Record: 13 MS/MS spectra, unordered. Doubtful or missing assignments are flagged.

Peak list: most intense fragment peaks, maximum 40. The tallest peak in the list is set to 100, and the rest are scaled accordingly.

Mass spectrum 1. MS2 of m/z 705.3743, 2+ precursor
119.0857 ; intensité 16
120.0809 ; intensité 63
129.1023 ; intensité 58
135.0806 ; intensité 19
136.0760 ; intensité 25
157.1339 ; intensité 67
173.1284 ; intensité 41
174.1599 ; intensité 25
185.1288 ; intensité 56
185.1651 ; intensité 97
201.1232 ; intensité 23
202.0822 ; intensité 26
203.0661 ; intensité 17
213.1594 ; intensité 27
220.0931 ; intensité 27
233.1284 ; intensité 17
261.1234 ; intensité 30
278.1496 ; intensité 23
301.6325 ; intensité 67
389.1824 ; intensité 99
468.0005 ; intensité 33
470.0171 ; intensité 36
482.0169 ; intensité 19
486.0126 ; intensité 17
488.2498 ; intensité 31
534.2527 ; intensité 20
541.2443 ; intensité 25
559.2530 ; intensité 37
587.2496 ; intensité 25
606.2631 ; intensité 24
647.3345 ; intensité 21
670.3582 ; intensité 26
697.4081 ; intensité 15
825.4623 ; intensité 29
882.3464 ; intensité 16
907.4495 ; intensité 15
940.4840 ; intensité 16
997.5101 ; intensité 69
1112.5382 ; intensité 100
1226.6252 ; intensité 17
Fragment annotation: y5 = 697.4081; y6 +Q = 825.4623; y7 +N(deam) = 940.4840; y8 +G = 997.5101; y9 +D = 1112.5382; b2 +AL = 185.1288; a2 = 157.1339; F immonium = 120.0809; Y immonium = 136.0760
Putative IDs:
1. ALIDGN(deam)QFVLYR | almost certain
Modifications: deamidation on N6
Intensity explained: 31%
Bonds covered: 6 of 11

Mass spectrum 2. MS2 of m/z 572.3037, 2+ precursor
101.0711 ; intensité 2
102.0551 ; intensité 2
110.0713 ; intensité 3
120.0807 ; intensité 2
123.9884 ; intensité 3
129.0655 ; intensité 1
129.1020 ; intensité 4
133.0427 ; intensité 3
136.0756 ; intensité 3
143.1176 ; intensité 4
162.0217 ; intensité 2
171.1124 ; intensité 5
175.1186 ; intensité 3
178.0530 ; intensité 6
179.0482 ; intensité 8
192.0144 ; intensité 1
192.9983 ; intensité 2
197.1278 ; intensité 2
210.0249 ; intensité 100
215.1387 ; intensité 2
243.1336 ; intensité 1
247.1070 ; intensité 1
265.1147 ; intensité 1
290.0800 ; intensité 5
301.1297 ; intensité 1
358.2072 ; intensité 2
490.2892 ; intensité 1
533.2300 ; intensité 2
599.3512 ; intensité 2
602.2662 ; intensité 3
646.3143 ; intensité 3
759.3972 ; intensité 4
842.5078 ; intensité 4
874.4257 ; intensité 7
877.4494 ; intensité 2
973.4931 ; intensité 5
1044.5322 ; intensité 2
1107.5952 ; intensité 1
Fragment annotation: y1 +R = 175.1186; y4 +NED = 533.2300; y5 +I = 646.3143; y6 +L = 759.3972; y7 +D = 874.4257; y8 +V = 973.4931; y9 +A = 1044.5322; b2 +VA = 171.1124; a2 = 143.1176; E immonium = 102.0551
Putative IDs:
1. VAVDLINEDR | almost certain
Modifications: none
Intensity explained: 18%
Bonds covered: 7 of 9

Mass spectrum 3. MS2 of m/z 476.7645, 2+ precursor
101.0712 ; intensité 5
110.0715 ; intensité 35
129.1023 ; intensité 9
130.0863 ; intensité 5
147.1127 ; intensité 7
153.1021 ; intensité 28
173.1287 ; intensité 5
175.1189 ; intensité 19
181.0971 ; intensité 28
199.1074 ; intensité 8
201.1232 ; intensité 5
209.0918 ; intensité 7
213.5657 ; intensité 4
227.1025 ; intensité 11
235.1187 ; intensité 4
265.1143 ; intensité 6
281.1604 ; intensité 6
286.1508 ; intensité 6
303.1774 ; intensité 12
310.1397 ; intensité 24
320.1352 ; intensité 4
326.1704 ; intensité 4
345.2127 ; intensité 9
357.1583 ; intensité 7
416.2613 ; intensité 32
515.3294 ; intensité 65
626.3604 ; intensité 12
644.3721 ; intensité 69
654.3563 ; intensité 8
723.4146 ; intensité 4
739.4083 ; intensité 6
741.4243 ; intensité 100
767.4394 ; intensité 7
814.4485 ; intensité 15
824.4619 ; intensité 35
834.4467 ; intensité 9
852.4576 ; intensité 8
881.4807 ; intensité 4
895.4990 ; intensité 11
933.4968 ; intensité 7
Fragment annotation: y1 +R = 175.1189; y2 +Q = 303.1774; y3 +L = 416.2613; y4 +V = 515.3294; y5 +E = 644.3721; y6 +P = 741.4243; y7 +T(-h2o) = 824.4619; y8 +A = 895.4990; y2-NH3 = 286.1508; y5-H2O = 626.3604; y6-H2O = 723.4146; a2 = 101.0712; int T(-h2o)P-CO = 153.1021; int T(-h2o)P = 181.0971; int PE-CO = 199.1074; int PE-H2O = 209.0918; int PE = 227.1025; int T(-h2o)PE = 310.1397; int PEV = 326.1704
Putative IDs:
1. GAT(-h2o)PEVLQR | highly likely
Modifications: dehydration on T3
Intensity explained: 74%
Bonds covered: 8 of 8

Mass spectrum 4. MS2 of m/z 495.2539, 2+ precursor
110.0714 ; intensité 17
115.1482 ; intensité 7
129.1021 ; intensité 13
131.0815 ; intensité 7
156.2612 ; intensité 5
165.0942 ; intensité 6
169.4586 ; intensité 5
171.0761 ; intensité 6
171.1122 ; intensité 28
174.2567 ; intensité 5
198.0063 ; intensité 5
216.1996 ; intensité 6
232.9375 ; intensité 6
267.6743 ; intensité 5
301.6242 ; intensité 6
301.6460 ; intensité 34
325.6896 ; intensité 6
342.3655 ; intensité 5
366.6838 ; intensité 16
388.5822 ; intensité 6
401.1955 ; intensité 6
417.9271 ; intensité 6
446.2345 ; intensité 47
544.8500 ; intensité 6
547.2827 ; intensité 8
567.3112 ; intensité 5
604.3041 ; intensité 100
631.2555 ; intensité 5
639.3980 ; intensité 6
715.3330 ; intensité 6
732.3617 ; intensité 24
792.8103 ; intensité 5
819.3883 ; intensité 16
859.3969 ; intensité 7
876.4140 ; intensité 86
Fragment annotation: y4 = 446.2345; y5 +T = 547.2827; y6 +G = 604.3041; y7 +Q = 732.3617; y7^2+ = 366.6838; y8 +S = 819.3883; y9 +G = 876.4140; b2 +IG = 171.1122; y7-NH3 = 715.3330; y8-H2O^2+ = 401.1955; int P(ox)G = 171.0761
Putative IDs:
1. IGSQGTP(ox)GTR | more likely than not

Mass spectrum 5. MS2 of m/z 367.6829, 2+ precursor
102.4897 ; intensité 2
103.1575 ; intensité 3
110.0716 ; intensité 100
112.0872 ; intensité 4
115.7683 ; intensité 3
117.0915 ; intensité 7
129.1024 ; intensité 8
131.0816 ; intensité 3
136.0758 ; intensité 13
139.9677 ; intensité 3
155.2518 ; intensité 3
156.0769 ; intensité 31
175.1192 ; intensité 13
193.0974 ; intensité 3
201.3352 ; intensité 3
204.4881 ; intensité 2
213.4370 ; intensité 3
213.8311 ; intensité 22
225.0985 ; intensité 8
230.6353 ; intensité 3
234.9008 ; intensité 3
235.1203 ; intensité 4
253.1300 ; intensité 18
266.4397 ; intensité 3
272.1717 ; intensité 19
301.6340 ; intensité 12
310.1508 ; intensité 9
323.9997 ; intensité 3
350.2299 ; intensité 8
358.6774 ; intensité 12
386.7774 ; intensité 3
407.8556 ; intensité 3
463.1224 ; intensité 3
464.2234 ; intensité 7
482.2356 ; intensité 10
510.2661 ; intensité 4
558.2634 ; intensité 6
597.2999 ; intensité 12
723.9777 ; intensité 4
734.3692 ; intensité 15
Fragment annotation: y1 +H = 156.0769; y2 +P = 253.1300; y3 +G = 310.1508; y5 +SL = 510.2661; y6 +S = 597.2999; b2 +HS = 225.0985; b5 +SLG = 482.2356; y2-H2O = 235.1203; b5-H2O = 464.2234; p-H2O^2+ = 358.6774; H immonium = 110.0716
Putative IDs:
1. HSSLGPH | almost certain
Modifications: none
Intensity explained: 55%
Bonds covered: 5 of 6

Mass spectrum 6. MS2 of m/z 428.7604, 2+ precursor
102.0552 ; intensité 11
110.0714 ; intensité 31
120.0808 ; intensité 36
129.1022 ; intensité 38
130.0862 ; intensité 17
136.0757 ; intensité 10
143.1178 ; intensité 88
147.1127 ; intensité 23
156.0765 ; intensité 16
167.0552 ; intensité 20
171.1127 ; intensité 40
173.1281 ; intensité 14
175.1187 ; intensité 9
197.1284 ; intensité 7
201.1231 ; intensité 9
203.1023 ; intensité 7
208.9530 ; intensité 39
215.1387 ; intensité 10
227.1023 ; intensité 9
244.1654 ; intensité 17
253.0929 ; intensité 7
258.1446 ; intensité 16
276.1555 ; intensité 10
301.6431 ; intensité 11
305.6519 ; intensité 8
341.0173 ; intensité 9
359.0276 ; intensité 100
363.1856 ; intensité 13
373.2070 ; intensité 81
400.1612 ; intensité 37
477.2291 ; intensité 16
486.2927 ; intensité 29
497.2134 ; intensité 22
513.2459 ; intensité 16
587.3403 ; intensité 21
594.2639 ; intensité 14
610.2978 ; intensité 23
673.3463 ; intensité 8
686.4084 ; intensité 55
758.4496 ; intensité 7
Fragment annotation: y1 +K = 147.1127; y2 +E = 276.1555; y3 +P = 373.2070; y4 +L = 486.2927; y5 +T = 587.3403; y6 +V = 686.4084; b2 +AV = 171.1127; y1-H2O = 129.1022; y1-NH3 = 130.0862; y2-H2O = 258.1446; a2 = 143.1178; E immonium = 102.0552
Putative IDs:
1. AVVTLPEK | almost certain
Modifications: none
Intensity explained: 45%
Bonds covered: 6 of 7

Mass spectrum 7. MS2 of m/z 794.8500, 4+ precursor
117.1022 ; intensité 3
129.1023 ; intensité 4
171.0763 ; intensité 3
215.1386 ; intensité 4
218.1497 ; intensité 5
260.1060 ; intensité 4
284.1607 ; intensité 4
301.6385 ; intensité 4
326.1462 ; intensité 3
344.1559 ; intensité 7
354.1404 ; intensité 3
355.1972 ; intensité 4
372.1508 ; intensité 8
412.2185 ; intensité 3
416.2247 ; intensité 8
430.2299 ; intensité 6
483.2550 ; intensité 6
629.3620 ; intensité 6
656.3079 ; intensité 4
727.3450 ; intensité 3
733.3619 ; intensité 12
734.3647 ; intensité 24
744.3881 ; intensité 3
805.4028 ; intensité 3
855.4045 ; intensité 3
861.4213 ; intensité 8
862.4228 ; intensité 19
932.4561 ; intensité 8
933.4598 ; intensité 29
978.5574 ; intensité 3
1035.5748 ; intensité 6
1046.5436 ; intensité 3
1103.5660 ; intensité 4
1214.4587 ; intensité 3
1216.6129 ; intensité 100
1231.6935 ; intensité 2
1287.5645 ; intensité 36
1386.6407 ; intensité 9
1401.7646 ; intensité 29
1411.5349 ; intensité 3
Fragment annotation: y2 +AK = 218.1497; y4 +PD = 430.2299; y6 +AK = 629.3620; y7 +N(deam) = 744.3881; y12 = 1287.5645; y13 +V = 1386.6407; b2 +VC(cam) = 260.1060; b10 = 1214.4587; y1-H2O = 129.1023; y4-H2O = 412.2185; b12-H2O = 1411.5349; int QQS-H2O = 326.1462; int QQS = 344.1559; int HDT = 354.1404
Putative IDs:
1. VC(cam)EPSHDTC(cam)QQSFTIVPDDSEN(deam)AKPDAK | highly likely
Modifications: carbamidomethylation on C2, carbamidomethylation on C9 and deamidation on N22
Intensity explained: 24%
Bonds covered: 8 of 27

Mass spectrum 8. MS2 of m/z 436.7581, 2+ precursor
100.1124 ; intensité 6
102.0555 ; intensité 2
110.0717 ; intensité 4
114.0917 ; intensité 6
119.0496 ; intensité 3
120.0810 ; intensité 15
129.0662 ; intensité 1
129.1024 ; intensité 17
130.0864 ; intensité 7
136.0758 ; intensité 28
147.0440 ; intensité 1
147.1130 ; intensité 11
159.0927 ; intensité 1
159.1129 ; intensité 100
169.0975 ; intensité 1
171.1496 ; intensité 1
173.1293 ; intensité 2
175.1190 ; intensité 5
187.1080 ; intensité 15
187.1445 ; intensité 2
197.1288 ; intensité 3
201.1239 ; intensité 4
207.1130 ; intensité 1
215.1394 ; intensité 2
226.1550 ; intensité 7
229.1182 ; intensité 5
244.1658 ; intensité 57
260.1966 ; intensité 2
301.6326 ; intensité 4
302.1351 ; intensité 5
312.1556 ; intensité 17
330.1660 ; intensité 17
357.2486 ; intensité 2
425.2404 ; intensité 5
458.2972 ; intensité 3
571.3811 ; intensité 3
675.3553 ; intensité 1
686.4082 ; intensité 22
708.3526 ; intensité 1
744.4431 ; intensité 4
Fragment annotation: y1 +K = 147.1130; y2 +P = 244.1658; y3 +I = 357.2486; y4 +T = 458.2972; y5 +L = 571.3811; y6 +D = 686.4082; b2 +SV = 187.1080; b3 +D = 302.1351; y1-H2O = 129.1024; y1-NH3 = 130.0864; y2-H2O = 226.1550; b2-H2O = 169.0975; a2 = 159.1129; int LT-CO = 187.1445; int LT-H2O = 197.1288; int DL-CO = 201.1239; int LT = 215.1394; int DL = 229.1182; int DLT-H2O = 312.1556; int DLT = 330.1660
Putative IDs:
1. SVDLTIPK | highly likely
2. VSDLTIPK | less likely
Modifications: none
Intensity explained: 76%
Bonds covered: 6 of 7

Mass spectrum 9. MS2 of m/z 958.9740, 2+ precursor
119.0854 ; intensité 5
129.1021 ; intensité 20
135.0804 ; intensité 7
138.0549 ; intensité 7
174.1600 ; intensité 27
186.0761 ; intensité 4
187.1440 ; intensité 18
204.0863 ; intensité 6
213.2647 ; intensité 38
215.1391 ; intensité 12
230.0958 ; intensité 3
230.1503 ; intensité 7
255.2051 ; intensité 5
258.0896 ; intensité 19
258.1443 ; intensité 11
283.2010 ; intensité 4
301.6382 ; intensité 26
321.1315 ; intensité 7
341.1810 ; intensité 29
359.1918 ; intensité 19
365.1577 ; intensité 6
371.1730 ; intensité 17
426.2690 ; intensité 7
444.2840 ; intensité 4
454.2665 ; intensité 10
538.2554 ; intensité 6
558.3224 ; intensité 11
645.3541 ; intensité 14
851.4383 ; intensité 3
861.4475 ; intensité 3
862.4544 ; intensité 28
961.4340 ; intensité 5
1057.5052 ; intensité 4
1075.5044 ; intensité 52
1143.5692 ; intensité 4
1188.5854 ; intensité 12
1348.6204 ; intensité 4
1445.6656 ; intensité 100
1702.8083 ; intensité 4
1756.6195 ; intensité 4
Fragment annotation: y5 = 558.3224; y6 +S = 645.3541; y9 +PW(diox)D = 1075.5044; y9^2+ = 538.2554; y10 +L = 1188.5854; y11 +C(cam) = 1348.6204; y12 +P = 1445.6656; y15 +SGL = 1702.8083; b2 +TI = 215.1391; b4 +SG = 359.1918; y1-H2O = 129.1021; y2-NH3 = 258.1443; y8-NH3 = 961.4340; y9-H2O = 1057.5052; b4-H2O = 341.1810; b5-H2O = 454.2665; a2 = 187.1440; int PC(cam)-CO = 230.0958; int PC(cam) = 258.0896; int LPC(cam) = 371.1730
Putative IDs:
1. TISGLPC(cam)LPW(diox)DSPSVQK | highly likely
Modifications: carbamidomethylation on C7 and dioxidation on W10
Intensity explained: 65%
Bonds covered: 8 of 16

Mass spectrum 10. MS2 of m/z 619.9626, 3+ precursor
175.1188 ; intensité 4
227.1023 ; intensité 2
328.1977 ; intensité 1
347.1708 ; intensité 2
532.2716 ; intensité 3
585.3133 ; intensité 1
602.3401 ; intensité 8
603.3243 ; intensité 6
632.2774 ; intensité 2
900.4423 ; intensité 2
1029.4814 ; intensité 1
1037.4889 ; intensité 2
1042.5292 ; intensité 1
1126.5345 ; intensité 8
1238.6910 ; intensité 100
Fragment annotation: y6 = 532.2716; b7 = 632.2774
Putative IDs:
1. GHP(ox)GPP(ox)GPP(ox)GEQGLSGPSGK | less likely

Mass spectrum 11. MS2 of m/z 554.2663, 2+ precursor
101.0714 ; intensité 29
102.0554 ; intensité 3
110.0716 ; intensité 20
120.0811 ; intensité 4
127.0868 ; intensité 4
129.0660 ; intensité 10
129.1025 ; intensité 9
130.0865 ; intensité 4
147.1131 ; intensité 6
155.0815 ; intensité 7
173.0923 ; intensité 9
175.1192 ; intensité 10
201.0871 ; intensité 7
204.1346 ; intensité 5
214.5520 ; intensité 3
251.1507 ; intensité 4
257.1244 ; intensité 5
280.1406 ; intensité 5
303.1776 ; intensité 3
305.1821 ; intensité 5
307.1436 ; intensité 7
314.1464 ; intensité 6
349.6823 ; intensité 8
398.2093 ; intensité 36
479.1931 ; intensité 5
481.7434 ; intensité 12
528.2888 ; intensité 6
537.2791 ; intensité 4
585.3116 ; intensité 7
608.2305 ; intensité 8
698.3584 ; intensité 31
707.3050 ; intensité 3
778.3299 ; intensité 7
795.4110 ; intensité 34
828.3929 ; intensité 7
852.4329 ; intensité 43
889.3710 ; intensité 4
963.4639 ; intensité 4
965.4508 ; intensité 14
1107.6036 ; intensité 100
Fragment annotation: y1 +K = 147.1131; y2 +G = 204.1346; y3 +T = 305.1821; y7 = 828.3929; y8 +H = 965.4508; b3 +AAH = 280.1406; y1-H2O = 129.1025; y1-NH3 = 130.0865; H immonium = 110.0716
Putative IDs:
1. AAHC(cam)VTYTGK | highly likely
Modifications: carbamidomethylation on C4
Intensity explained: 15%
Bonds covered: 5 of 9

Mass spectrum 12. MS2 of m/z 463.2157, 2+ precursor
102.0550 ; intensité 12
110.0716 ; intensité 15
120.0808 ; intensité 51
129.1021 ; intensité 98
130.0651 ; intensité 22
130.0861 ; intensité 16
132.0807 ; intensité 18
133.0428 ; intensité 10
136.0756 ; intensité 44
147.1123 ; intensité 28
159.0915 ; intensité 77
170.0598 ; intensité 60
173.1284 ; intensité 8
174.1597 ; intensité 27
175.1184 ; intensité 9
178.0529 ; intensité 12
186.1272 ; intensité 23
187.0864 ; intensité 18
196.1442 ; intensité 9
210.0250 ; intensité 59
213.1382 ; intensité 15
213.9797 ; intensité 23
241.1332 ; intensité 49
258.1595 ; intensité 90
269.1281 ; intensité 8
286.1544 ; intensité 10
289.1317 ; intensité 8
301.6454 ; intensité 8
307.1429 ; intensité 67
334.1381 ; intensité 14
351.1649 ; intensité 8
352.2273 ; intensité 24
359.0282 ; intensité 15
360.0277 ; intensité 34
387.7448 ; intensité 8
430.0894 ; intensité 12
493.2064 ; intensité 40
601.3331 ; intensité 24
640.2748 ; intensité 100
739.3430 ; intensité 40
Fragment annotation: y1 +K = 147.1123; y2 +C(cam) = 307.1429; y4 +GE = 493.2064; y5 +F = 640.2748; y6 +V = 739.3430; b2 +WV = 286.1544; y1-H2O = 129.1021; y1-NH3 = 130.0861; y2-H2O = 289.1317; a2 = 258.1595; int FGE = 334.1381; E immonium = 102.0550; F immonium = 120.0808; C(cam) immonium = 133.0428; W immonium = 159.0915
Putative IDs:
1. WVFGEC(cam)K | almost certain
Modifications: carbamidomethylation on C6
Intensity explained: 55%
Bonds covered: 5 of 6

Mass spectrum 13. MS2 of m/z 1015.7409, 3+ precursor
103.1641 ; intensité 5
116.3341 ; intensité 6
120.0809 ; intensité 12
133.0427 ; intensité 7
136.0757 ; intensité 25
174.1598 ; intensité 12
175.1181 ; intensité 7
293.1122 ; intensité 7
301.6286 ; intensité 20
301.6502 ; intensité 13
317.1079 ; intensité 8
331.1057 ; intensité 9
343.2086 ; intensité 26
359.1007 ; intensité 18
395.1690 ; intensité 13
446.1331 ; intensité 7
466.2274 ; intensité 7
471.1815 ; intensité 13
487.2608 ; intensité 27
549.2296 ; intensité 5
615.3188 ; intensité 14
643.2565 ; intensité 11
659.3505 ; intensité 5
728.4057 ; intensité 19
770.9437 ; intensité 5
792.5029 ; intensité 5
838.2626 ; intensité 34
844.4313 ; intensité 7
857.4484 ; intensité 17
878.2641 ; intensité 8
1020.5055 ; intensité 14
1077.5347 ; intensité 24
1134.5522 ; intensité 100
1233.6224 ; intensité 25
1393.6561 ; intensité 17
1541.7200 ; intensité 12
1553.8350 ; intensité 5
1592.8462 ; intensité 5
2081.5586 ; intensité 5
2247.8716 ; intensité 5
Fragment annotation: y1 +R = 175.1181; y3 +PA = 343.2086; y5 +GS = 487.2608; y6 +Q = 615.3188; y7 +L = 728.4057; y8 +E = 857.4484; y9 +Y = 1020.5055; y10 +G = 1077.5347; y11 +G = 1134.5522; y12 +V = 1233.6224; y13 +C(cam) = 1393.6561; b4 = 359.1007; b5 +S = 446.1331; b8 +DNY = 838.2626; b9-NH3 = 878.2641; a4 = 331.1057; int YE = 293.1122; int SDN = 317.1079; F immonium = 120.0809; C(cam) immonium = 133.0427; Y immonium = 136.0757
Putative IDs:
1. C(pyrocam)SGASDNYGATC(cam)DYFC(cam)VGGYELQGSPAR | more likely than not

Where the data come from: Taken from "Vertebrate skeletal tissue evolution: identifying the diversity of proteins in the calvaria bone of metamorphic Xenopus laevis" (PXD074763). Taxonomy: Xenopus laevis. Enzyme used for proteolysis: trypsin. The measurements were made on Q Exactive HF-X. These are deconvoluted peaks, so an ion of higher charge, the precursor included, can appear at its 1+ m/z.